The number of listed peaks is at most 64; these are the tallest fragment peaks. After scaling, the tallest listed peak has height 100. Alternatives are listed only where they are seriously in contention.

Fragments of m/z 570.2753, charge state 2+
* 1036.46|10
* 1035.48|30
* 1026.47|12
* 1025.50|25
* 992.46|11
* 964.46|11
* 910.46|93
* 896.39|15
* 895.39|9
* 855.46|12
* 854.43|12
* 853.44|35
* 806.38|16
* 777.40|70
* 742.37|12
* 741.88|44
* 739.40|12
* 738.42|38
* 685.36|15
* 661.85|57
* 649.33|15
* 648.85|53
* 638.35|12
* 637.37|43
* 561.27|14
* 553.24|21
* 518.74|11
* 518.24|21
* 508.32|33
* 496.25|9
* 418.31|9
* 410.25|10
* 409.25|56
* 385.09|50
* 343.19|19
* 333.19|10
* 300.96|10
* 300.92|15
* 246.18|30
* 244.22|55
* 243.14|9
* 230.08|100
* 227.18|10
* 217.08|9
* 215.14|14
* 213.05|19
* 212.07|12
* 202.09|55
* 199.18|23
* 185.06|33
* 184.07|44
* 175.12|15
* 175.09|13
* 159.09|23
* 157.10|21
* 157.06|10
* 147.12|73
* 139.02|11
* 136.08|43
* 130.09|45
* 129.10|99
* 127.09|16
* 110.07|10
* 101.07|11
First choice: NDGN(+0.98)TEVYVK
How sure: 98%
Alternatives: -
PTMs: deamidation on N4
Formula: C48H74N12O20
Theoretical neutral mass: 1138.5142 Da
Precursor mass error: +19.1 ppm
Share of listed intensity explained: 47%
Bond coverage: 9 of 9
Species: Carnobacterium maltaromaticum
Measured neutral mass: 1138.536 Da
Residues whose order the peaks leave open: none
Fragment annotation: 147.12 [y1], 246.18 [y2], 409.25 [y3], 508.32 [y4], 637.37 [y5], 738.42 [y6], 853.44 [y7], 910.46 [y8], 1025.50 [y9], 230.08 [b2], 129.10 [y1-H2O], 130.09 [y1-NH3], 212.07 [b2-H2O], 213.05 [b2-NH3], 202.09 [a2], 561.27 [p-H2O^2+], 217.08 [int(N(+0.98)T)], 136.08 [Imm-Y]

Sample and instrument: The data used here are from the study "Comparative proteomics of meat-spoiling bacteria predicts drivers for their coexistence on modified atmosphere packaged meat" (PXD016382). The sample: material: bacterial cells; medium: meat simulation medium; time: exponential growth phase. Enzyme: trypsin. Fragmentation was carried out by HCD, with Q Exactive HF-X as the instrument.